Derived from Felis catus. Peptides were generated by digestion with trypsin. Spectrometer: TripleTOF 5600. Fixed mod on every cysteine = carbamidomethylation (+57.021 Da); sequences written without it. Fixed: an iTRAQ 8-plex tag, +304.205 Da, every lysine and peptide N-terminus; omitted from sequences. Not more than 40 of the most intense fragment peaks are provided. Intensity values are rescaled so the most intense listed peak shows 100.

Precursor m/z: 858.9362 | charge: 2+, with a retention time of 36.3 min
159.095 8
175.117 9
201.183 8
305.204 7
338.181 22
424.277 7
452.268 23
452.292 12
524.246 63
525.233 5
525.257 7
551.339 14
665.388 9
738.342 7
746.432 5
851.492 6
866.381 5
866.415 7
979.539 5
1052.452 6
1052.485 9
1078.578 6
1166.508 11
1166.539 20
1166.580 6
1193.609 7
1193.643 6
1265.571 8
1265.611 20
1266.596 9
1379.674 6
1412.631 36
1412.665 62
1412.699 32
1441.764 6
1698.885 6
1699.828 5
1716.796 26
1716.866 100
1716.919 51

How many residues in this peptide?
Its length is 11 residues.

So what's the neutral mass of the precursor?
1715.858 Da [(m/z − 1.00728) × 2].

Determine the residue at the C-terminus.
Residue: arginine (R).

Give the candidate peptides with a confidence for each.
FVNWQVDGEYR, 0.99

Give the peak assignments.
* 175.117 = y1
* 338.181 = y2
* 424.277 = a1
* 524.246 = y4
* 551.339 = b2
* 665.388 = b3
* 738.342 = y6
* 866.415 = y7
* 979.539 = b5
* 1052.485 = y8
* 1078.578 = b6
* 1166.508 = y9
* 1193.609 = b7
* 1265.571 = y10
* 1379.674 = b9

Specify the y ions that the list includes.
y1, y2, y4, y6, y7, y8, y9 and y10.

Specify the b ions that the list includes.
b2, b3, b5, b6, b7 and b9.